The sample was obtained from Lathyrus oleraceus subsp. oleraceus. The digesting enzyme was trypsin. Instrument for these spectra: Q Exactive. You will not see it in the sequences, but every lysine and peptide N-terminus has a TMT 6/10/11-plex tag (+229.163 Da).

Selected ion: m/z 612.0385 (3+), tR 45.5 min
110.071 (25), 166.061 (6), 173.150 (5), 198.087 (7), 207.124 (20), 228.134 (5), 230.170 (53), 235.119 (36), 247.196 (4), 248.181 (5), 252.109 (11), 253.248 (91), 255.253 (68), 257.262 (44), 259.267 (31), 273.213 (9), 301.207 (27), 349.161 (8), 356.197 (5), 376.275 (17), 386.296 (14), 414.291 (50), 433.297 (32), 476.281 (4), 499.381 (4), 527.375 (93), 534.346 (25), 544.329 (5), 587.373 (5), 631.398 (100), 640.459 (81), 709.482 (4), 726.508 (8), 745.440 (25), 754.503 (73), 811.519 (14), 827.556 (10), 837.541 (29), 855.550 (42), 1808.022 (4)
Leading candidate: AILLNTPHNPTGK
Estimated confidence: very strong
Modified residues: only the fixed ones | Elemental formula: C77[13C]8H142N20[15N]2O22 | Error: +3.2 ppm | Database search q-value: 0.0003 | Precursor neutral mass: 1833.094 Da | Order taken from the database: P7-H8
Fragment assignments: 631.398 [y4], 527.375 [b3], 640.459 [b4], 754.503 [b5], 230.170 [cleaved tag], 414.291 [b2], 855.550 [b6], 235.119 [PH internal], 433.297 [y2], 837.541 [b6-H2O], 301.207 [b1], 534.346 [y3], 745.440 [y5], 110.071 [imm(H)], 207.124 [PH-CO internal], 376.275 [y1], 386.296 [a2], 252.109 [HN internal], 827.556 [a6], 273.213 [a1], 349.161 [PHN internal], 726.508 [a5], 228.134 [LN internal], 499.381 [a3]